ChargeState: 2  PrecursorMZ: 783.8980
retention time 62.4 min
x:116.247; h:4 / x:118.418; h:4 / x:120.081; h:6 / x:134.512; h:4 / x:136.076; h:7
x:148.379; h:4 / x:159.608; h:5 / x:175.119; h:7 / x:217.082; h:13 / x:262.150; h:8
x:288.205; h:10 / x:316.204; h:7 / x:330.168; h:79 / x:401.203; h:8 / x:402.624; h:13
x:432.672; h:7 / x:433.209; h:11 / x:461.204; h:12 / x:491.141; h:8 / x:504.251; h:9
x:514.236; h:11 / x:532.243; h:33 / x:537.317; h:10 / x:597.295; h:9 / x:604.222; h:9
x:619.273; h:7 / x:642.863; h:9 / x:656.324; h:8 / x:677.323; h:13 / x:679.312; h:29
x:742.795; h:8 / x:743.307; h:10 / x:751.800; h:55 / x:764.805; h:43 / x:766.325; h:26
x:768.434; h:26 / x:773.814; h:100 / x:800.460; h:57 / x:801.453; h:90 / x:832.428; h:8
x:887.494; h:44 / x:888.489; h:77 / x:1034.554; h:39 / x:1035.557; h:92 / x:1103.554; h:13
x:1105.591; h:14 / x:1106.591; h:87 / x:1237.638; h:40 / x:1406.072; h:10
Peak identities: imm. F at 120.081, y1 at 175.119, b2 at 217.082, y2 at 262.150, b3 at 330.168, a4 at 433.209, b4 at 461.204, a5 at 504.251, b5-H2O at 514.236, b5 at 532.243, b6 at 679.312, y7 at 801.453, y8 at 888.489, y9 at 1035.557, y10 at 1106.591, y11 at 1237.638
First choice: TDLMAFSPSLQ[+0.9840]LSR (99%)
Calculated mass: 1565.7759 Da
Explained intensity: 50%
Bonds covered: 8 of 13
Protein: Protocadherin alpha-12 (PCDHA12, Q9UN75)
Residues: 767-780
Observed mass: 1565.781 Da

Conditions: Organism(s): Homo sapiens. Proteins were cut into peptides with trypsin. MS2 fragmentation method: HCD.